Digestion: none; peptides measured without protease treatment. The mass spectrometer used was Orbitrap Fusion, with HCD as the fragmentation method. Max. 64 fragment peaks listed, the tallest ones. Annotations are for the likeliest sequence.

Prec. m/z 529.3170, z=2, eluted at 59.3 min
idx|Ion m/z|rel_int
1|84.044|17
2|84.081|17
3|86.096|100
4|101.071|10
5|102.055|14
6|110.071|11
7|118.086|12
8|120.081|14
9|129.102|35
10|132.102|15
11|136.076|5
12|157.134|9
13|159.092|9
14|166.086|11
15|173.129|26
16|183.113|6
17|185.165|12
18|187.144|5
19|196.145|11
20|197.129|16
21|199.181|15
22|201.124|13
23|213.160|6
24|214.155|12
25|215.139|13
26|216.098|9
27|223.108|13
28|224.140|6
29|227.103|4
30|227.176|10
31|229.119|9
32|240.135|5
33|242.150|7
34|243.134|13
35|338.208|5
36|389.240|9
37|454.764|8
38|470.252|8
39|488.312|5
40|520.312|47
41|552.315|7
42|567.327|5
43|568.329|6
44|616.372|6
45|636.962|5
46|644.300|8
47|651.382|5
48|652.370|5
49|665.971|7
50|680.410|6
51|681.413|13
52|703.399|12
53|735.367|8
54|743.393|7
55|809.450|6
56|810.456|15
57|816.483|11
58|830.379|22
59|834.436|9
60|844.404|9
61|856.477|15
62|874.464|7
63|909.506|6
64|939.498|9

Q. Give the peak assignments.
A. 132.102 [y1], 389.240 [y3], 488.312 [y4], 616.372 [y5], 703.399 [y6], 816.483 [y7], 242.150 [b2], 243.134 [y2-H2O], 224.140 [b2-H2O], 338.208 [b3-NH3], 552.315 [b5-H2O], 651.382 [b6-H2O], 652.370 [b6-NH3], 909.506 [b8-NH3], 454.764 [b8-H2O++], 101.071 [a1], 214.155 [a2], 520.312 [p-H2O++], 84.044 [Imm-E-H2O], 84.081 [Imm-K-NH3], 86.096 [Imm-L/I], 102.055 [Imm-E]

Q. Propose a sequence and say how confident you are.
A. QLLSQVKEL (prob. 99%)